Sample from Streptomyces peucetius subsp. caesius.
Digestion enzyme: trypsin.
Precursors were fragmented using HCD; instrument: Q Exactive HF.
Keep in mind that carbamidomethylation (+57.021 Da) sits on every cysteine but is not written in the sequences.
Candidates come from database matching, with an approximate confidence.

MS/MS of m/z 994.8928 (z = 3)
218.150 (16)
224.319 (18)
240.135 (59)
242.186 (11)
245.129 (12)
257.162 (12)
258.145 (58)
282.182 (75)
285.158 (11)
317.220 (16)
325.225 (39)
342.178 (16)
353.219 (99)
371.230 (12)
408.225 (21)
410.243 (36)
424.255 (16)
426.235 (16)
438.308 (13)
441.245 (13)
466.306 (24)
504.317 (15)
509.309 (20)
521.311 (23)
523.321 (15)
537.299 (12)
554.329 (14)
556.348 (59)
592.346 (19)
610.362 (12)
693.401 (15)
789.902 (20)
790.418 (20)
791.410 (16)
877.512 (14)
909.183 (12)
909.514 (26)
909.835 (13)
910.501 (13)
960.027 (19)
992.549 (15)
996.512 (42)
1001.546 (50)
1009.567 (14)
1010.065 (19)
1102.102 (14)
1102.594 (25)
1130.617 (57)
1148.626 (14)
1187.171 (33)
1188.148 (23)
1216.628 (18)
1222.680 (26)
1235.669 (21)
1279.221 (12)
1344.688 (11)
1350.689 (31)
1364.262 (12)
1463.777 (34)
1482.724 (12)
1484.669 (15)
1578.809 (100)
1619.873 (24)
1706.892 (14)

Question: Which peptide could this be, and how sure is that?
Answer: SVAPALALGNAVVLKPHQNTPICGGSLVAK, confident

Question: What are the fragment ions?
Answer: 218.150 y2; 240.135 b3-H2O; 242.186 internal LK; 258.145 b3; 282.182 internal PAL; 285.158 internal LGN; 317.220 y3; 342.178 internal GNAV; 353.219 internal APAL; 408.225 b5-H2O; 426.235 b5; 438.308 internal VLKP; 466.306 internal PALAL; 521.311 b6-H2O; 523.321 internal PALALG; 556.348 y6-H2O; 592.346 b7-H2O; 610.362 b7; 789.902 y15²⁺; 791.410 y8; 909.183 y27³⁺; 909.514 y27³⁺ M+1; 910.501 y17²⁺; 960.027 y18²⁺; 1001.546 y10; 1009.567 y19²⁺; 1010.065 y19²⁺ M+1; 1102.102 y21²⁺; 1102.594 y11; 1130.617 y22²⁺; 1187.171 y23²⁺; 1216.628 y12; 1222.680 y24²⁺; 1279.221 y25²⁺; 1344.688 y13; 1578.809 y15; 1706.892 y16
Looks chimeric with: GVTIGVLDSGVDIAHPALQK [z=2] - 371.230 b4; 693.401 y6; 992.549 y9; 1235.669 y12; 1619.873 y16